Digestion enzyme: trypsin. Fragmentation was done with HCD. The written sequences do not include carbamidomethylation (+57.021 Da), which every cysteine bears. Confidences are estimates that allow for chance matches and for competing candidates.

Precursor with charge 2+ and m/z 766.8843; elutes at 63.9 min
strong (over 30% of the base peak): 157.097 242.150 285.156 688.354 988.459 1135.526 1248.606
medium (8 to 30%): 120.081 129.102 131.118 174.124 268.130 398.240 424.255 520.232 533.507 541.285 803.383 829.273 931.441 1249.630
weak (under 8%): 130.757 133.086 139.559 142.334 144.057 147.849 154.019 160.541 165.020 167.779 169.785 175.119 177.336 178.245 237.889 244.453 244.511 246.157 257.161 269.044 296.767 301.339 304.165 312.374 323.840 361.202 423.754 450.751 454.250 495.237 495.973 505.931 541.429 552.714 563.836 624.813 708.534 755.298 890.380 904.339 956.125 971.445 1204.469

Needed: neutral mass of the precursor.
The expression (m/z − 1.00728) × 2 evaluates to 1531.754 Da.

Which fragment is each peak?
y_1 +R = 175.119, y_2 +A = 246.157, y_4 +HA = 454.250, y_5 +S = 541.285, y_6 +F = 688.354, y_7 +D = 803.383, y_8 +Q = 931.441, y_9 +G = 988.459, y_10 +F = 1135.526, y_11 +L = 1248.606, y_11^2 = 624.813, b_1 +(+43.01)-L = 157.097, b_2 +Q = 285.156, b_3 +L = 398.240, y_9-NH3 = 971.445, b_2-NH3 = 268.130, a_1 = 129.102, a_2 = 257.161, internal QL = 242.150, imm. F = 120.081

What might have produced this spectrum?
(+43.01)-LQLFGQDFSHAAR, probability 0.99

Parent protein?
Rho GTPase-activating protein 45 (ARHGAP45, Q92619), residues 756 to 768.

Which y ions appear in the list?
y1, y2, y4, y5, y6, y7, y8, y9, y10 and y11.